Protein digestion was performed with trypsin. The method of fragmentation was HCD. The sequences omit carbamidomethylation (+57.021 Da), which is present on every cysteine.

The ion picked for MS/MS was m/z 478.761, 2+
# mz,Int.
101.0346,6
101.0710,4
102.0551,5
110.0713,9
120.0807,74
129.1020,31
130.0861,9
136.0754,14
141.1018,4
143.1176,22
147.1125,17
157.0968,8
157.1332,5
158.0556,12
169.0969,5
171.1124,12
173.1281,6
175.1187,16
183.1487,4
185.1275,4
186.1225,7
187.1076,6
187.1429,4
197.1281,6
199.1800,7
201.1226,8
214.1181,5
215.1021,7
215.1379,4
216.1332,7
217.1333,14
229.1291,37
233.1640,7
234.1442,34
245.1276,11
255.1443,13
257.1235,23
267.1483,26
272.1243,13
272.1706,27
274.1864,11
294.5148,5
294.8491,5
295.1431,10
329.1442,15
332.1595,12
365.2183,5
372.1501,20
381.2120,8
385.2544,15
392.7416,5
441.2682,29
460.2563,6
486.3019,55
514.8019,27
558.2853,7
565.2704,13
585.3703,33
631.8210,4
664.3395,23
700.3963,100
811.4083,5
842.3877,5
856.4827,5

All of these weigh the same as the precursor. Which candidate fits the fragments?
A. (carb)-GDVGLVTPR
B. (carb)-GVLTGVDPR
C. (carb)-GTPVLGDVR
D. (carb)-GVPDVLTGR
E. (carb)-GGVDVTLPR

E - (carb)-GGVDVTLPR.

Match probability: 99%
Annotated peaks: 175.1187 y1, 272.1706 y2, 385.2544 y3, 486.3019 y4, 585.3703 y5, 700.3963 y6, 856.4827 y8, 101.0346 b1, 158.0556 b2, 257.1235 b3, 372.1501 b4, 255.1443 y2-NH3, 229.1291 a3, 272.1243 internal GVD